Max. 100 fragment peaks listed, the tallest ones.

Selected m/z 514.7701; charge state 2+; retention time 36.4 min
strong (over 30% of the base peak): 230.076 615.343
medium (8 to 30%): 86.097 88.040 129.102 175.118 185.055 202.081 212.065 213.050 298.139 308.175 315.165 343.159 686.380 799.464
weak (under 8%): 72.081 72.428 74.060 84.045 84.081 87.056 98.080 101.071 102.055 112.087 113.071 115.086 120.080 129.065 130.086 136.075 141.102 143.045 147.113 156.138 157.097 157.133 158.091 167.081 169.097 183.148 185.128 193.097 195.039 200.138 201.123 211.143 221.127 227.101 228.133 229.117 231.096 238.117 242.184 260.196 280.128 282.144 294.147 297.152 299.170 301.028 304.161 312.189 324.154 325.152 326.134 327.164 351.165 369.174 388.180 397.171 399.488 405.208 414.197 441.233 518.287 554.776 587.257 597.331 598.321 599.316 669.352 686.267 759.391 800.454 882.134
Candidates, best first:
1. DNLAPLTER, high, 99%
Molecular formula: C43H73N13O16
Calculated monoisotopic mass: 1027.5298 Da
Precursor error: -4.1 ppm
Share of listed intensity explained: 77%
Bond coverage: 7 of 8
Source protein: Glycosyl transferase, family 2 (NITMOv2_4432, A0A0K2GJK4)
Location: 20-28
Taxon: Nitrospira moscoviensis
Marked peaks: {"Imm-T": 74.06, "Imm-E-H2O": 84.05, "Imm-L/I": 86.10, "Imm-N": 87.06, "a1": 88.04, "Imm-E": 102.06, "Imm-R-NH3": 112.09, "int. AP-CO": 141.10, "int. LA-CO": 157.13, "y1-NH3": 158.09, "int. AP": 169.10, "y1": 175.12, "int. PL-CO": 183.15, "int. LA": 185.13, "int. NL-CO": 200.14, "a2": 202.08, "int. PL": 211.14, "b2-H2O": 212.07, "b2-NH3": 213.05, "int. NL": 228.13, "b2": 230.08, "int. TE": 231.10, "y5-H2O++": 299.17, "y2": 304.16, "y5++": 308.18, "int. PLT": 312.19, "a3": 315.17, "b3-H2O": 325.15, "b3-NH3": 326.13, "b3": 343.16, "y3-NH3": 388.18, "b4-NH3": 397.17, "y3": 405.21, "b4": 414.20, "int. PLTE": 441.23, "y4": 518.29, "y5-H2O": 597.33, "y5-NH3": 598.32, "y5": 615.34, "y6-NH3": 669.35, "y6": 686.38, "y7": 799.46}

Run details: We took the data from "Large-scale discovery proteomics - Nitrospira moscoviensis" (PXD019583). Sample organism: Nitrospira moscoviensis. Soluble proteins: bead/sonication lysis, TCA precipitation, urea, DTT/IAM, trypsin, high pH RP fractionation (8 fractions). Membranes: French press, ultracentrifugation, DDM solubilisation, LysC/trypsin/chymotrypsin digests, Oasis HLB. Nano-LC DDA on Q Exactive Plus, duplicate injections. Recorded for this sample: run type: fraction series; strain: M-1; genome: NZ_CP011801.1; material: cells; medium: NOB mineral salts medium with nitrite; setting: membrane bioreactor, steady state; extract: soluble protein fraction, high pH reversed-phase fractionated; fraction: high pH fraction 2. The sample was digested using trypsin.